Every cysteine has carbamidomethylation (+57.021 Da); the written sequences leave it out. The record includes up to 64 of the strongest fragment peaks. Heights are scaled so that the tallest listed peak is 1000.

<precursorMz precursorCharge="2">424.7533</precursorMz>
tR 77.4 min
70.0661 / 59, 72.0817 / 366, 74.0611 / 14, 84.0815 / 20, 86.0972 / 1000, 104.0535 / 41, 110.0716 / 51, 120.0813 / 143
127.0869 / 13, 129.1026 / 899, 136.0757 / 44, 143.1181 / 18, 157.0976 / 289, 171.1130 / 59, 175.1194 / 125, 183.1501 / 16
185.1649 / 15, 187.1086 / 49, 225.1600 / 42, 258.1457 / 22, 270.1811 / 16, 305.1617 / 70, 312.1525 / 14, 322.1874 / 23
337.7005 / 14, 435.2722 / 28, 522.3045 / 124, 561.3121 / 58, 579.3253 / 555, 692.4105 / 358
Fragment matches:
- y1, 175.1194
- y2, 322.1874
- y3, 435.2722
- y4, 522.3045
- y5, 579.3253
- y6, 692.4105
- b2, 157.0976
- b3, 270.1811
- y2-NH3, 305.1617
- y5-H2O, 561.3121
- y6-H2O++, 337.7005
- a2, 129.1026
- int LG-CO, 143.1181
- int LG, 171.1130
- int LGS, 258.1457
- imm V, 72.0817
- imm L/I, 86.0972
- imm F, 120.0813
Best match: GVLGSLFR [firm, 99%]
Modifications: none
Calculated monoisotopic mass: 847.4916 Da
Matched intensity: 92%
Backbone bonds with an ion: 6 of 7
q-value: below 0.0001
Source protein: Helicase HerA-like C-terminal domain-containing protein (Pden_1380, A1B1T7)
Position in protein: 515-522
Observed mass: 847.492 Da

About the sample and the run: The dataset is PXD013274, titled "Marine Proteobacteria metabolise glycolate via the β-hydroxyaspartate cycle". Organism: Paracoccus denitrificans PD1222. The sample: strain: PD1222; material: cells; time: mid-exponential phase; extract: SDS lysate, tryptic peptides (SP3). Proteolysis was carried out with trypsin. Data acquired on Q Exactive.